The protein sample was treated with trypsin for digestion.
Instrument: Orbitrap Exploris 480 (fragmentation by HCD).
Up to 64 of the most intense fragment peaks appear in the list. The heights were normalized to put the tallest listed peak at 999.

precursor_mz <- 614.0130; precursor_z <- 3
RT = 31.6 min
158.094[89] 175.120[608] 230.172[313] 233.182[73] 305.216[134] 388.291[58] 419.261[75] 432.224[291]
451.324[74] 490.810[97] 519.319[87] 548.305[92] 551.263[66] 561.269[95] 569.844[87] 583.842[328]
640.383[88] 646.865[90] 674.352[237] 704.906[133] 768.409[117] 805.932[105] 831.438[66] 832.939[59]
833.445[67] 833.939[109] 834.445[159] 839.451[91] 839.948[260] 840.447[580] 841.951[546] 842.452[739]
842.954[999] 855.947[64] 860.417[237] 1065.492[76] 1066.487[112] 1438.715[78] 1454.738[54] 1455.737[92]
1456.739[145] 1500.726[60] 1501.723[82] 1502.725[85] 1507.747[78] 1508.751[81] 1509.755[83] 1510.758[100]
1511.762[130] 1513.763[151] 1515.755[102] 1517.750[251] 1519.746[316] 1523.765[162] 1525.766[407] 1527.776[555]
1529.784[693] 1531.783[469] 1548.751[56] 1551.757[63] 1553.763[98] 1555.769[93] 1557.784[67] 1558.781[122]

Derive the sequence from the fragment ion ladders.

Taking the precursor at m/z 614.0130 with its charge of 3+, we get a neutral mass of 1839.017 Da.

In the y series, reading runs from the C-terminus and begins at water plus a proton (19.018):
y1 175.120: +156.102 = R
y3 432.224: +257.104 = perhaps A + W, or E + Q (order unknown)
y4 561.269: +129.045 = E
y5 674.352: +113.083 = L/I
y? 860.417: +186.065 = perhaps W, or A + D, or E + G (order unknown)
Intact peptide (MH+) less the final y ion: 979.61 = a gap, left open

b series, N-terminal residue first, counted from a proton (1.007):
b1 419.261: +418.254 = N with the terminal +304.21
b2 548.305: +129.044 = E

From b 548.305, y 860.417 and the neutral mass: 432.31 = K(+304.21)

That gives [TMTpro]-NEK[TMTpro]<186.065>LE<257.104>R; these steps do not settle the rest. L is written for L/I.

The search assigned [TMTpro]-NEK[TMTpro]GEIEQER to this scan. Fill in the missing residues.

GE weighs 186.064, for the gap of 186.065.
QE weighs 257.101, for the gap of 257.104.
Its calculated mass is 1838.998 Da, and the precursor gives 1839.017.

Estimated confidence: confident, 99%
Peak labels:
158.09 → y1-NH3
175.12 → y1
305.22 → cleaved tag
419.26 → b1
432.22 → y3
490.81 → b3²⁺
519.32 → b4²⁺
548.31 → b2
561.27 → y4
583.84 → b5²⁺
640.38 → b6²⁺
646.87 → y8²⁺
674.35 → y5
704.91 → b7²⁺
860.42 → y7